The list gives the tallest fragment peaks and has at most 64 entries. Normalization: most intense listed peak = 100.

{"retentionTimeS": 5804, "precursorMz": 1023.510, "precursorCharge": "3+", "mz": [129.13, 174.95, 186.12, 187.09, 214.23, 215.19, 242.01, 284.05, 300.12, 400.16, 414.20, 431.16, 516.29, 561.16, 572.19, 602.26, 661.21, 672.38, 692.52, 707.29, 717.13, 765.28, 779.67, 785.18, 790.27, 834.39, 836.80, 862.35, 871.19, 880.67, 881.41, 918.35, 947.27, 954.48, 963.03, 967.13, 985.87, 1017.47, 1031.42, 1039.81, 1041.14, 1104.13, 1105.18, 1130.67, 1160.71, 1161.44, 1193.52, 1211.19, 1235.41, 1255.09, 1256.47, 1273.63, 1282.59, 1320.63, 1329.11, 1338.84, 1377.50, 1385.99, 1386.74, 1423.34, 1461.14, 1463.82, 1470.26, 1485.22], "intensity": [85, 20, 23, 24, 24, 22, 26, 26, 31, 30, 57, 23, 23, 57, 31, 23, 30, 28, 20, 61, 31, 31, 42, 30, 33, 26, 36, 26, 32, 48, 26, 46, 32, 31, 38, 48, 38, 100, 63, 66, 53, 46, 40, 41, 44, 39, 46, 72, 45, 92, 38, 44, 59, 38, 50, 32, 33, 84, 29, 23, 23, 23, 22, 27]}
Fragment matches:
414.20 → b4
431.16 → y3
516.29 → y8(2+)
561.16 → b5
661.21 → y5
790.27 → y6
834.39 → b15(2+) or a8
836.80 → y21(3+)
862.35 → b8
918.35 → y7
963.03 → b17(2+)
985.87 → y25(3+)
1017.47 → precursor-H2O(3+)
1031.42 → y8
1039.81 → y17(2+)
1104.13 → y18(2+)
1160.71 → y19(2+)
1211.19 → y20(2+)
1255.09 → y21(2+)
1273.63 → y10
1385.99 → y23(2+)
Best match: LGKDFSTLESQFQDAQELLQEETRQK
Match confidence: 0.99
Could also be: none
Modified residues: none; Chemical formula: C132H210N36O48; Calculated monoisotopic mass: 3067.5098 Da; Explained intensity: 41%; Bond coverage: 15 of 25; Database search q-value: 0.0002; Measured neutral mass: 3067.508 Da

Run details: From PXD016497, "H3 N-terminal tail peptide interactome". The sample derives from Xenopus laevis. Streptavidin beads carrying biotinylated H3.3 tail peptides incubated with interphase or mitotic egg extracts, washed, on-bead trypsin/LysC digestion, C18 StageTip desalting; RSLCnano nanoLC coupled to an Orbitrap Fusion Tribrid; Sequest HF search (Proteome Discoverer). Sample details: material: egg extract; extract: biotinylated H3.3 N-terminal tail peptide pull-down, streptavidin beads. Protease: trypsin. Fragment ions were generated by HCD. The fragment scans are low resolution (about ±0.5 m/z).